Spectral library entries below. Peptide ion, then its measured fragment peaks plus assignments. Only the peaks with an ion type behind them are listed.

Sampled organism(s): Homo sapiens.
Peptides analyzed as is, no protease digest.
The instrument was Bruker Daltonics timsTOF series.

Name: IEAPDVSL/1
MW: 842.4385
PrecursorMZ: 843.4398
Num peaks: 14
213.081 12 int. PD
312.150 36 int. PDV
318.200 6 y3
383.187 31 int. APDV
399.184 25 int. PDVS
526.250 23 b5
530.276 100 y5
583.305 4 y6-H2O
597.319 18 a6
601.316 67 y6
607.305 4 b6-H2O
625.311 58 b6
694.331 23 b7-H2O
825.442 7 p-H2O
Confidence: 0.99

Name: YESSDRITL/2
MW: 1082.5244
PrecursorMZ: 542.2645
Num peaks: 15
265.113 7 a2
293.107 5 b2
446.194 2 int. SSDR
502.329 4 y4
617.354 4 y5
704.392 14 y6
738.296 4 b6
773.414 4 y7-H2O
774.398 1 y7-NH3
791.421 100 y7
823.394 3 a7
851.387 5 b7
902.451 9 y8-H2O
920.464 34 y8
952.428 3 b8
Confidence: 0.99

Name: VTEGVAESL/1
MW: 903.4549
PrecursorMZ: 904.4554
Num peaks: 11
369.171 35 b4-H2O
387.181 90 b4
486.250 65 b5
500.264 17 y5-H2O
539.277 29 b6-H2O
557.288 100 b6
658.342 17 a7
668.320 69 b7-H2O
686.335 78 b7
704.345 14 y7
773.362 25 b8
Confidence: 0.95
Other candidates: GIDTIGESI [0.05]

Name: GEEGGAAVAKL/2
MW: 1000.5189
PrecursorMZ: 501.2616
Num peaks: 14
260.191 4 y2
316.114 4 b3
331.228 22 y3
399.226 4 y9-H2O++
430.297 17 y4
483.185 4 b6-H2O
554.215 6 b7-H2O
572.372 5 y6
629.394 20 y7
653.274 4 b8-H2O
686.413 80 y8
742.335 9 b9
797.446 19 y9-H2O
815.458 100 y9
Confidence: 0.99

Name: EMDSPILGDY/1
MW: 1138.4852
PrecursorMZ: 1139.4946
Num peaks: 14
463.147 18 b4
496.268 17 int. PILGD
560.199 30 b5
645.291 30 a6
655.277 19 b6-H2O
673.281 58 b6
677.351 100 y6
678.344 23 y6 isotope
764.377 26 y7
768.356 49 b7-H2O
786.369 61 b7
815.382 16 a8
843.388 41 b8
1121.481 29 p-H2O
Confidence: 0.99